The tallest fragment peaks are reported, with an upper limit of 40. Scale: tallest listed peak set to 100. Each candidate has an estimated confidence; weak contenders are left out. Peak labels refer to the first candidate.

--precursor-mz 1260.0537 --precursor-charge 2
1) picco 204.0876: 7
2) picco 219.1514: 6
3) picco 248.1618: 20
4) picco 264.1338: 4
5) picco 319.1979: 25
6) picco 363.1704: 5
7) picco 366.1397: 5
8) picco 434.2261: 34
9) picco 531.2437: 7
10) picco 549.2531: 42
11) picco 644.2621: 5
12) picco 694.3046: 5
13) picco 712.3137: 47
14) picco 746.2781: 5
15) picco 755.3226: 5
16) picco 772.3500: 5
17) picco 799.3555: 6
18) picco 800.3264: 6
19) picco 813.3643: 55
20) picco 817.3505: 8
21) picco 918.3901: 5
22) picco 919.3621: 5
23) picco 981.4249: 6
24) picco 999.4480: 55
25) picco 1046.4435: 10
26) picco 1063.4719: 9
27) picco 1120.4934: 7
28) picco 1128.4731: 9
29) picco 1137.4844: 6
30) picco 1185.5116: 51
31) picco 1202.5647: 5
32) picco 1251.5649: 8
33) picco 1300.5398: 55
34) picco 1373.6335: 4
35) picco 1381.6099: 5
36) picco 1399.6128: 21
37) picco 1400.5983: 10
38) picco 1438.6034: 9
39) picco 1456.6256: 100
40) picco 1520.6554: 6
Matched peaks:
248.1618  y2+ +TK
319.1979  y3+ +A
434.2261  y4+ +D
549.2531  y5+ +D
712.3137  y6+ +Y
813.3643  y7+ +T
999.4480  y8+ +W
1128.4731  y9+ +E
1185.5116  y10+ +G
1300.5398  y11+ +D
1399.6128  y12+ +V
1456.6256  y13+ +G
1063.4719  b9+
1120.4934  b10+ +G
1520.6554  b14+
531.2437  y5-H2O+
694.3046  y6-H2O+
981.4249  y8-H2O+
1381.6099  y12-H2O+
1438.6034  y13-H2O+
1046.4435  b9-NH3+
1202.5647  b11-NH3+
1373.6335  b13-H2O+
219.1514  a2+
1251.5649  parent-NH3++
Peptide: VFKQ(-nh3)YANDNGVDGEWTYDDATK
ID confidence: long shot
Other possibilities: VFKQYAN(-nh3)DNGVDGEWTYDDATK (long shot); VFKQYANDN(-nh3)GVDGEWTYDDATK (long shot)
Observed mass: 2518.093 Da

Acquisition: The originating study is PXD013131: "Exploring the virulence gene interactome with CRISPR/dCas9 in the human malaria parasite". Organism: Plasmodium falciparum 3D7. The sample: strain: 3D7. Digest: trypsin. Mass spectrometer: Q Exactive HF-X. Fragmentation method: HCD.